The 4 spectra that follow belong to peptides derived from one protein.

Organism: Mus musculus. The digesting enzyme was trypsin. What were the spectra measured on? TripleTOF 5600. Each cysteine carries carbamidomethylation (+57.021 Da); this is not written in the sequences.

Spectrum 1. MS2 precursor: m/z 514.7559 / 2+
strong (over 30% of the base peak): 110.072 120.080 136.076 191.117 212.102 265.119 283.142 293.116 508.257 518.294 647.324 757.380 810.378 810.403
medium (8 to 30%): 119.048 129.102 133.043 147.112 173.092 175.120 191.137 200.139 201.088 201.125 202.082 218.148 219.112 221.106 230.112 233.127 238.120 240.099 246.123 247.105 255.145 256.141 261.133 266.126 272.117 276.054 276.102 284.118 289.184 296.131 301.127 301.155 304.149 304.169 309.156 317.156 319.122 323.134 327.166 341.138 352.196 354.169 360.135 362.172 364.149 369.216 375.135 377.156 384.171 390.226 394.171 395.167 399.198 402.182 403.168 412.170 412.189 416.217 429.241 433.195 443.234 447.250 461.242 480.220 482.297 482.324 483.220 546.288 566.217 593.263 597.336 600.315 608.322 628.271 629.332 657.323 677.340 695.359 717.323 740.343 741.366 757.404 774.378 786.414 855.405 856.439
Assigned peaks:
147.112 y1
218.148 y2
289.184 y3
390.226 y4
447.250 y5
518.294 y6
647.324 y7
810.403 y8
219.112 b2
129.102 y1-18
200.139 y2-18
201.125 y2-17
429.241 y5-18
629.332 y7-18
191.117 a2
212.102 int AGT-18
230.112 int AGT
364.149 int YEA
120.080 F immonium
136.076 Y immonium
Ranked matches:
1) AFYEAGTAAK, very high, 99%

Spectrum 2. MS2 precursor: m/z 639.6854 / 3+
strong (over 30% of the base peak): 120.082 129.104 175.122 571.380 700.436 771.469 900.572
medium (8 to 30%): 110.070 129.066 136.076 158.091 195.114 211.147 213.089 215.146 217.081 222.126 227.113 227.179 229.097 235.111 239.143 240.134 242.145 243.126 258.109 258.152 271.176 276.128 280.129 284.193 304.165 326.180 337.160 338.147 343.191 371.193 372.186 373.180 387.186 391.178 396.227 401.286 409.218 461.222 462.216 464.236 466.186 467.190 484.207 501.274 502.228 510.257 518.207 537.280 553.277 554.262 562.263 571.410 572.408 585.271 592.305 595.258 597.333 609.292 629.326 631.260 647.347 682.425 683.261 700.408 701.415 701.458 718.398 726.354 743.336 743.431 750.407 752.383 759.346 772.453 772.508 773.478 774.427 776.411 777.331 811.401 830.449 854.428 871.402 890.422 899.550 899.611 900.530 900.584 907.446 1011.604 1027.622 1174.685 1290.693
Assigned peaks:
175.122 y1
401.286 y3
700.436 y6
771.469 y7
899.550 y8
1027.622 y9
1174.685 y10
129.066 b2
242.145 b3
371.193 b4
372.186 b7^2+
890.422 b8
158.091 y1-17
271.176 y2-17
682.425 y6-18
700.408 y12-18^2+
258.109 int AEG
387.186 int EEK
120.082 F immonium
Ranked matches:
1) GALEEKDFQKAEGLLLR, very high, 99%

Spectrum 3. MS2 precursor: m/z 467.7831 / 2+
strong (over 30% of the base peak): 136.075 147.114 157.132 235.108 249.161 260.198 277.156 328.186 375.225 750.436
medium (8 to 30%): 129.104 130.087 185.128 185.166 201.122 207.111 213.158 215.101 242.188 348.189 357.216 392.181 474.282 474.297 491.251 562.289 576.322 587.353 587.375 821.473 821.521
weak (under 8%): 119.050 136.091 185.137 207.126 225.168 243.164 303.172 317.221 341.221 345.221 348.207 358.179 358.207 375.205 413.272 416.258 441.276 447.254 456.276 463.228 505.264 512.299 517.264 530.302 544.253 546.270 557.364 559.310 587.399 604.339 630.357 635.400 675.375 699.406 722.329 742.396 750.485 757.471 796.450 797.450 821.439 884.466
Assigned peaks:
147.114 y1
260.198 y2
375.225 y3
474.297 y4
587.375 y5
750.436 y6
821.473 y7
185.128 b2
348.189 b3
675.375 b6
129.104 y1-18
130.087 y1-17
242.188 y2-18
357.216 y3-18
456.276 y4-18
157.132 a2
185.166 int LV-28
207.111 int AY-28
213.158 int LV
215.101 int VD
235.108 int AY
249.161 int YL-28
277.156 int YL
328.186 int LVD
491.251 int YLVD
136.075 Y immonium
Ranked matches:
1) LAYLVDIK, very high, 99%

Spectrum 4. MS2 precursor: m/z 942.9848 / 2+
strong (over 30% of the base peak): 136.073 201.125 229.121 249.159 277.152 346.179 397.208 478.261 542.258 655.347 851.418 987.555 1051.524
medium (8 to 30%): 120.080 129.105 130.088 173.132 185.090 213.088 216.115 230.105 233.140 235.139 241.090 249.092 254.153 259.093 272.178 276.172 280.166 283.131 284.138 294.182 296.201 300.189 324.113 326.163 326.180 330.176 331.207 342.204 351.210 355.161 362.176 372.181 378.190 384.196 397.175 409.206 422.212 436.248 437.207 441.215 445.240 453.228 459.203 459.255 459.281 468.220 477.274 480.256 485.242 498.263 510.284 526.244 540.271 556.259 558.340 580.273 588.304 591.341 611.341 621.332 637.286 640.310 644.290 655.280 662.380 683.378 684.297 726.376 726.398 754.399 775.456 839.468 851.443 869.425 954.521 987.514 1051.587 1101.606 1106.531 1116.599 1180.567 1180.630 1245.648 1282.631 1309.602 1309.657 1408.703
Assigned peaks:
294.182 y2
441.215 y3
542.258 y4
655.347 y5
726.376 y6
839.468 y7
1309.657 y11
1408.703 y12
277.152 b2
477.274 b4
130.088 y1-17
276.172 y2-18
987.555 y9-64
1116.599 y10-64
459.255 b4-18
558.340 b5-18
249.159 a2
300.189 int VTV
362.176 int ITM[+15.9949]
397.208 int PDLA
611.341 int PDLAIT
120.080 F immonium
Ranked matches:
1) LYVTVEEPDLAITM[+15.9949]FK, very high, 99%

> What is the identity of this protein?
Intraflagellar transport protein 172 homolog (Ift172, Q6VH22).